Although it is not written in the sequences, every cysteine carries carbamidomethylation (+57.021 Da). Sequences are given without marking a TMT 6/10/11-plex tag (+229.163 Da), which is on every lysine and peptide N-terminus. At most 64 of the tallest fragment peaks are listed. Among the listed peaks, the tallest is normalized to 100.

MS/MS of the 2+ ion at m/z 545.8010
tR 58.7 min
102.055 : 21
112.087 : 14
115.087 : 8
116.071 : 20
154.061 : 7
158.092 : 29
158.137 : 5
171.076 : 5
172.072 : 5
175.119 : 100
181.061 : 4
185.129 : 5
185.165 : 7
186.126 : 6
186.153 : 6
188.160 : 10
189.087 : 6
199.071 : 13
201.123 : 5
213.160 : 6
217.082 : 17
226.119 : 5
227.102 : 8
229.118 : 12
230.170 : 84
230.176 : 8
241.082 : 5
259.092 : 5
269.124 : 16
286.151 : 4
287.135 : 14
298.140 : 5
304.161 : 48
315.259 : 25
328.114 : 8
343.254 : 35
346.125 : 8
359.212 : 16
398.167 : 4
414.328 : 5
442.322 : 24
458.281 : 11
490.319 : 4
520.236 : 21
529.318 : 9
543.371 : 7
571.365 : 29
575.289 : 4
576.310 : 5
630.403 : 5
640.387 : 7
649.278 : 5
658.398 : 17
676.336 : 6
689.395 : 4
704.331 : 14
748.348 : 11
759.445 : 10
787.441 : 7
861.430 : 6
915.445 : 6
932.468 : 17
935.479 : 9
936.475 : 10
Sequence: LVESEER
ID confidence: 99%
Alternative assignments: n/a
Modifications: only the fixed ones | Calculated monoisotopic mass: 1089.5869 Da | Precursor error: +0.5 ppm | Neutral mass: 1089.587 Da
Fragment assignments:
102.055  E immonium
112.087  R-17 immonium
158.092  y(1)-17
175.119  y(1)
189.087  int. ES-28
199.071  int. ES-18
201.123  int. VE-28
217.082  int. ES
229.118  int. VE
230.170  tag ion
241.082  int. EE-18
259.092  int. EE
286.151  y(2)-18
287.135  y(2)-17
304.161  y(2)
315.259  a(1)
328.114  int. ESE-18
343.254  b(1)
346.125  int. ESE
414.328  a(2)
442.322  b(2)
520.236  y(4)
543.371  a(3)
571.365  b(3)
630.403  a(4)
640.387  b(4)-18
649.278  y(5)
658.398  b(4)
748.348  y(6)
759.445  a(5)
787.441  b(5)

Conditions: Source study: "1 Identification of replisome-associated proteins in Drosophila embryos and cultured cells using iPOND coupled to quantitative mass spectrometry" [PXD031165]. Taxon: Drosophila melanogaster. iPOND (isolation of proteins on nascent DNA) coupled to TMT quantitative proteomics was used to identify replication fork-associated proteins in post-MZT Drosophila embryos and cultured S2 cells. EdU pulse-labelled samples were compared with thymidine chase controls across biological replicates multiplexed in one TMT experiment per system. EdU pulse (about 10 min) or thymidine chase (30 min), formaldehyde fixation, click biotinylation, streptavidin capture; trypsin digestion, TMT10plex labelling, MudPIT LC-MS/MS on Exploris 480 (embryos) or Q Exactive HF (S2 cells), Proteome Discoverer search results. The proteins were cleaved with trypsin. Fragmentation by HCD.